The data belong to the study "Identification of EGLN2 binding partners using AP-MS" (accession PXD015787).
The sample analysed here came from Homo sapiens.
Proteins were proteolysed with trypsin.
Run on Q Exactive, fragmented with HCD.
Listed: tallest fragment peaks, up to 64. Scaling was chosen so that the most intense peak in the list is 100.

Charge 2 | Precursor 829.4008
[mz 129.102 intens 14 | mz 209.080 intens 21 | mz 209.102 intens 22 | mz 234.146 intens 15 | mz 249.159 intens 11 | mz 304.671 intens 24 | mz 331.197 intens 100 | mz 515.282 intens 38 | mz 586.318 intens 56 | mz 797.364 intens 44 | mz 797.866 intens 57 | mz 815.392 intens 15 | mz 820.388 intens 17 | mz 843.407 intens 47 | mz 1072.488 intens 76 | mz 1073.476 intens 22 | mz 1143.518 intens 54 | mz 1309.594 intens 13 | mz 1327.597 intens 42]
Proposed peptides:
#1 (+57.02)-RKWAEDGGDAPSPSK - 15%
#2 RK(+57.02)WAEDGGDAPSPSK - 10%
#3 RKWAED(+57.02)GGDAPSPSK - 5%
The site of the modification is ambiguous.
Fragment annotation for the leading candidate: 129.102 -> y1-18, 234.146 -> y2, 331.197 -> y3, 515.282 -> y5, 586.318 -> y6, 815.392 -> y9, 820.388 -> prec-18^2+, 843.407 -> b6, 1072.488 -> b9, 1143.518 -> b10, 1309.594 -> b12-18, 1327.597 -> b12